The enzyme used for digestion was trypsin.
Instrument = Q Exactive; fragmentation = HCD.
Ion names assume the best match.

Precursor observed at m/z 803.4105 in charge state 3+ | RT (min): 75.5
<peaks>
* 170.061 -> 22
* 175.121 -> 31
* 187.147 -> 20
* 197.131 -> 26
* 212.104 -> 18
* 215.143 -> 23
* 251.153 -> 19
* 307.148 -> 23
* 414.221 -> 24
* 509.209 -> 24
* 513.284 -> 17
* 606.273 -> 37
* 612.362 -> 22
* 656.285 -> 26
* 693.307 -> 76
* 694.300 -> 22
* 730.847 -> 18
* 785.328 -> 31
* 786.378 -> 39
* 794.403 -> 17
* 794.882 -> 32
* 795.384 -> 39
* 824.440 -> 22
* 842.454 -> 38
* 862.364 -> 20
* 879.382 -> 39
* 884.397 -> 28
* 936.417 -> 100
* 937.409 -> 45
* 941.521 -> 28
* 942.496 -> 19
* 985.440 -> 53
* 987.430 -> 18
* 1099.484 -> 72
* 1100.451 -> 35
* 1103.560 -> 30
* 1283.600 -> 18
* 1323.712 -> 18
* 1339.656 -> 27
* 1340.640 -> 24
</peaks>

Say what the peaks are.
m/z 307.148: y2
m/z 509.209: y4
m/z 656.285: y5
m/z 785.328: y6
m/z 884.397: y7
m/z 985.440: y8
m/z 1339.656: y12
m/z 251.153: b2
m/z 414.221: b3
m/z 513.284: b4
m/z 612.362: b5
m/z 842.454: b7
m/z 941.521: b8
m/z 824.440: b7-H2O

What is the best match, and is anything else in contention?
LHYVVTEVQGPSITVEFSDC[Carbamidomethyl]K (secure, 99%)

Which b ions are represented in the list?
b2, b3, b4, b5, b7 and b8.

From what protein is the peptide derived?
Transformation/transcription domain-associated protein (TRRAP, Q9Y4A5), residues 912 to 932.